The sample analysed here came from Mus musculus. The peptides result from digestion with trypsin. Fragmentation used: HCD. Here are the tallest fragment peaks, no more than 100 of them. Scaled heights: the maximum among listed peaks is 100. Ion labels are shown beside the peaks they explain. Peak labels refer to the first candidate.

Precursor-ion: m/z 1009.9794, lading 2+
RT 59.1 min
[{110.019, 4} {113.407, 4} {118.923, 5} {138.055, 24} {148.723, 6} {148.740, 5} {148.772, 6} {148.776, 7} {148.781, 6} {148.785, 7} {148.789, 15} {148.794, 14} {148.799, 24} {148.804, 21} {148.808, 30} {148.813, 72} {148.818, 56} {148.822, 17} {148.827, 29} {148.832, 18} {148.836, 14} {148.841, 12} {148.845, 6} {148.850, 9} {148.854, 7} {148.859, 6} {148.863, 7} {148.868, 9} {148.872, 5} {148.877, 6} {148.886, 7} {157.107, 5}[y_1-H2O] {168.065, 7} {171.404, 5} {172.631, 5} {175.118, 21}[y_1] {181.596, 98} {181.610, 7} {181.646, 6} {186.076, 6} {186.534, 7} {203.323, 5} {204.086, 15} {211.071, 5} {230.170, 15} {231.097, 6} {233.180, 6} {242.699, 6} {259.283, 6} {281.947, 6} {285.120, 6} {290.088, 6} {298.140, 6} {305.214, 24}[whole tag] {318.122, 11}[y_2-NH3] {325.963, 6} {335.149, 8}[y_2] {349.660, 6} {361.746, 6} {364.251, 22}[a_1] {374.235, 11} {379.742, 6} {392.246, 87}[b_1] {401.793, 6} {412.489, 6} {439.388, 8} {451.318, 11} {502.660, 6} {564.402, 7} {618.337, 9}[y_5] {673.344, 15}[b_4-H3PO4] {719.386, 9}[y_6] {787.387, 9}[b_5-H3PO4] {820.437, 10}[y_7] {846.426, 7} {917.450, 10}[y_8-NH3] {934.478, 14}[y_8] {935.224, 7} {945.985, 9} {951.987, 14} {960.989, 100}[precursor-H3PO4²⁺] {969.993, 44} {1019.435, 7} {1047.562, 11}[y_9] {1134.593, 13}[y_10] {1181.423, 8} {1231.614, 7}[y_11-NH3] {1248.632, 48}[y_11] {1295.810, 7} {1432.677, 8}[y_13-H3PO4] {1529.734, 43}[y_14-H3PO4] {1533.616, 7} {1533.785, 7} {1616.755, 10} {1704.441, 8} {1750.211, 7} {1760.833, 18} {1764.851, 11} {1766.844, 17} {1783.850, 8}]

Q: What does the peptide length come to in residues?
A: Peptide length = 15 residues.

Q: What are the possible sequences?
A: [TMTpro]-SPS[Phospho]DNSLNTTGIIC[Carbamidomethyl]R, probability 99%

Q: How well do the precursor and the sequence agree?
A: Calculation gives m/z 1009.9805, hence an error of -1.1 ppm.